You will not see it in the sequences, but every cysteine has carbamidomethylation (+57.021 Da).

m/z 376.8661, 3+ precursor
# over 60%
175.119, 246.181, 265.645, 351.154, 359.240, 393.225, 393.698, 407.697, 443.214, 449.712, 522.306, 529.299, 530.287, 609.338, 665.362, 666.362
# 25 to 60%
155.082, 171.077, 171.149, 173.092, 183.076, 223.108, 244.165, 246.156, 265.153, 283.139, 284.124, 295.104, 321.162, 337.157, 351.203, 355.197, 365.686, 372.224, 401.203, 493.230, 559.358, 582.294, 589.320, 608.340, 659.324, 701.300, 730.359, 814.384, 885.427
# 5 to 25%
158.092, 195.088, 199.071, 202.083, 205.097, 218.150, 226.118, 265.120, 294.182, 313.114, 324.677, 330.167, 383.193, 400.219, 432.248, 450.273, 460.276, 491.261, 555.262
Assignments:
244.17 y2
205.10 b3^2
701.30 b5
351.15 b5^2
814.38 b6
407.70 b6^2
885.43 b7
443.21 b7^2
Candidate: HDRYEIAPK (fair, 75%); or another sequence or form (speculative, 25%)
Neutral mass: 1127.576 Da

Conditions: Biological source: Aquifex aeolicus. Conditions of this sample: strain: VF5; material: cells; medium: SME mineral medium with thiosulfate under H2/CO2; time: late exponential phase; extract: total protein extract (5% SDS), S-Trap digestion. For digestion, trypsin was used. Setup: Q Exactive, HCD.